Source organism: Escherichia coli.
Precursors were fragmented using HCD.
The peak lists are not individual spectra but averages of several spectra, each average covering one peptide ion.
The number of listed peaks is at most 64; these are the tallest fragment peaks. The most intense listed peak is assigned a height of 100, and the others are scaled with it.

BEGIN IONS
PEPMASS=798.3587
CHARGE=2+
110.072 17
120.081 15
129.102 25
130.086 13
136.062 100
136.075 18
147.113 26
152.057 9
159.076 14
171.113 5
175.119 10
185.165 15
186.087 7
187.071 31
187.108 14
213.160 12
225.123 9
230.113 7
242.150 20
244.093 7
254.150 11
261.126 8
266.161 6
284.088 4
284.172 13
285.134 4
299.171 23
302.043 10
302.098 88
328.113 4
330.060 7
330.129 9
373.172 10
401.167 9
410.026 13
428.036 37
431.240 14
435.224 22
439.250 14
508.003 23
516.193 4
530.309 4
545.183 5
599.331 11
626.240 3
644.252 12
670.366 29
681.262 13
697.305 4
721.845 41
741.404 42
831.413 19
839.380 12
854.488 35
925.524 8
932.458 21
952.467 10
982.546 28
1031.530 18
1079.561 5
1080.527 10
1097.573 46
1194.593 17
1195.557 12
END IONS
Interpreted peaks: 147.113 [y1 +K], 284.172 [y2 +H], 431.240 [y3 +F], 530.309 [y4 +V], 697.305 [y5 +S(ph)], 839.380 [y7 +AA], 952.467 [y8 +L], 1080.527 [y10 +GA], 1195.557 [y11 +D], 187.071 [b2 +DA], 302.098 [b3 +D], 401.167 [b4 +V], 516.193 [b5 +D], 644.252 [b7 +GA], 129.102 [y1-H2O], 130.086 [y1-NH3], 266.161 [y2-H2O], 599.331 [y5-H3PO4], 670.366 [y6-H3PO4], 741.404 [y7-H3PO4], 854.488 [y8-H3PO4], 925.524 [y9-H3PO4], 982.546 [y10-H3PO4], 1097.573 [y11-H3PO4], 284.088 [b3-H2O], 626.240 [b7-H2O], 159.076 [a2], 373.172 [a4], 242.150 [int GAL], 244.093 [int DGA], 285.134 [int FH], 330.129 [int DVD], 110.072 [immonium H], 120.081 [immonium F]
Best hit: DADVDGALAAS(ph)VFHK
Match probability: 99%
PTMs: phosphorylation on S11; Elemental formula: C66H103N18O26P; Backbone bonds with an ion: 11 of 14; Stretches of unproven order: D1-A2, G6-A7